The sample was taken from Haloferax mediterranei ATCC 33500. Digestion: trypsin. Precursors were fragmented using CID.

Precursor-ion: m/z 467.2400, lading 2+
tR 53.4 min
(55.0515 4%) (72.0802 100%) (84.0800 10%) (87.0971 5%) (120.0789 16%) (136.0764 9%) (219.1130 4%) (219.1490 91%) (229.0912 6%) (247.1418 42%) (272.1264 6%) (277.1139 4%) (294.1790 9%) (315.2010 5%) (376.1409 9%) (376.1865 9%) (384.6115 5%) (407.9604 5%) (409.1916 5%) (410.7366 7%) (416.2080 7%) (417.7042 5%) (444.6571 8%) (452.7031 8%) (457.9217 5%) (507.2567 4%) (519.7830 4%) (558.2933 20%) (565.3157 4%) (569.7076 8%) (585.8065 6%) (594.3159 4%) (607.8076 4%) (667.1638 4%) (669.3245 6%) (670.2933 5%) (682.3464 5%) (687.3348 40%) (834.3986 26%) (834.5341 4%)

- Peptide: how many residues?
  Peptide length = 7 residues.

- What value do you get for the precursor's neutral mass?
  932.465 Da, the result of (m/z minus 1.00728) times 2.

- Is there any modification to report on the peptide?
  Modifications to report: none.

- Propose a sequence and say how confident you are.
  VFEYTFK [probable]

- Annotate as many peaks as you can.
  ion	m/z
V immonium	72.0802
a2	219.1490
b2	247.1418
y5	687.3348
y6	834.3986
y4	558.2933
F immonium	120.0789
K-NH3 immonium	84.0800
y2	294.1790
b3	376.1865
Y immonium	136.0764
y5-H2O	669.3245
y6^2	417.7042
y6-NH3^2	409.1916

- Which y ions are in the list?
  y2, y4, y5 and y6.